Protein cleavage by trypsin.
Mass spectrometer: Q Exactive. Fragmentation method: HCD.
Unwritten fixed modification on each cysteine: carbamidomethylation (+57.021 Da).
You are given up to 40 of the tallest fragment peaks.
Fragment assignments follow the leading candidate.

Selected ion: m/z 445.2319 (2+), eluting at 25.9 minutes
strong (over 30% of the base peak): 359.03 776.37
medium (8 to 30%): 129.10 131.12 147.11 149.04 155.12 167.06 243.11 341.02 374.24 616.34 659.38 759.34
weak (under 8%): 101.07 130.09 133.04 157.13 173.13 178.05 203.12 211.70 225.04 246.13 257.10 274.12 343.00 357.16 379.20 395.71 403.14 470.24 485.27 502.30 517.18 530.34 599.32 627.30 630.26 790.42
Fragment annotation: 147.11: y1 +K, 374.24: y3 +NL, 502.30: y4 +Q, 616.34: y5 +N, 776.37: y6 +C, 274.12: b2 +IC, 630.26: b5 +NQN, 129.10: y1-H2O, 130.09: y1-NH3, 485.27: y4-NH3, 599.32: y5-NH3, 759.34: y6-NH3, 246.13: a2, 517.18: CNQN internal, 101.07: immonium Q, 133.04: immonium C(cam)
Top hit: ICNQNLK
P(correct): 0.99
Mods: only the fixed ones; Precursor error: +0.6 ppm; Share of listed intensity explained: 38%; Observed mass: 888.449 Da